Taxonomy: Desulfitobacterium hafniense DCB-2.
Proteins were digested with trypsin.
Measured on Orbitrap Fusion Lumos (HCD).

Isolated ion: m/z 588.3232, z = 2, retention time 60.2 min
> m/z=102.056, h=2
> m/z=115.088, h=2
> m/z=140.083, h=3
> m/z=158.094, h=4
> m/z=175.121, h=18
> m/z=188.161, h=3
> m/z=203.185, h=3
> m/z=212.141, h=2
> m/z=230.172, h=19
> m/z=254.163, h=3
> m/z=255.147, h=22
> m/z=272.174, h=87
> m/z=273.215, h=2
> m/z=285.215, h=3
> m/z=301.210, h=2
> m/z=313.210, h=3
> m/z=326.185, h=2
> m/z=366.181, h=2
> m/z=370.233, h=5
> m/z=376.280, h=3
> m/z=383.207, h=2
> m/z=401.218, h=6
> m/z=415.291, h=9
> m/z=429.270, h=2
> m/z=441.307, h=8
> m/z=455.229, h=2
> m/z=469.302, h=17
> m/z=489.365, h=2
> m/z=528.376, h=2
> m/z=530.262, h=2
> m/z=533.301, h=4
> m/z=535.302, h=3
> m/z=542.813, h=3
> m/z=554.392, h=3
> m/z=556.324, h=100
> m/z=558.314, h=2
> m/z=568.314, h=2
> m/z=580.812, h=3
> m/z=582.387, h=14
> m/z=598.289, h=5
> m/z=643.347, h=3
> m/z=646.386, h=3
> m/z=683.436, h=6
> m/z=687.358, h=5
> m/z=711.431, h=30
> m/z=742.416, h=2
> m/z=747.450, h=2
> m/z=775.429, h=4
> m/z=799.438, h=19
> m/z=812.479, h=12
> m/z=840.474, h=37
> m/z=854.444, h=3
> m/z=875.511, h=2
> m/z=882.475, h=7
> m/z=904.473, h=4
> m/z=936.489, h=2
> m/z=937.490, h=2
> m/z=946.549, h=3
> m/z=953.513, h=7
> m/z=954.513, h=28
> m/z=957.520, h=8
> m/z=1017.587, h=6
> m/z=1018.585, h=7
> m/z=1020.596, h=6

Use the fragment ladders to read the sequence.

Neutral mass 1174.632 Da (precursor m/z 588.3232, 2+).

Start at 19.018 (water plus a proton) and follow the y series from the C-terminus:
y1 175.121: +156.103 = R
y2 272.174: +97.053 = P
y3 401.218: +129.044 = E
y4 530.262: +129.044 = E
y5 643.347: +113.085 = L/I
y6 742.416: +99.069 = V
y7 799.438: +57.022 = G
Subtract the last y ion from the whole peptide (MH+): 376.20 = M(+15.99) with the terminal +229.16

b ladder as read from the N-terminus, with a proton (1.007) as the base:
b ion 533.301: +532.294 = a gap that may be M(+15.99) + R, after taking off the terminal +229.16 (this step gives no order)
b ion 646.386: +113.085 = L/I
b ion 775.429: +129.043 = E
b ion 904.473: +129.044 = E
Mass difference, last b ion to MH+ minus H2O: 253.16 = a gap that may be P + R (this step gives no order)

We match the spectrum to [TMT6plex]-M[Oxidation]GVIEEPR, calculated mass 1174.622 Da. The ladders do not distinguish L from I.

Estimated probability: 0.99
Fragment assignments: 556.324 = precursor-CH4SO²⁺, 272.174 = y2, 840.474 = b6-CH4SO, 711.431 = b5-CH4SO, 255.147 = y2-NH3, 230.172 = tag ion, 799.438 = y7, 175.121 = y1, 469.302 = b3-CH4SO, 582.387 = b4-CH4SO, 401.218 = y3, 370.233 = b2-CH4SO, 158.094 = y1-NH3, 904.473 = b6, 775.429 = b5, 533.301 = b3, 643.347 = y5, 646.386 = b4, 254.163 = y2-H2O, 742.416 = y6, 102.056 = imm. E, 530.262 = y4, 383.207 = y3-H2O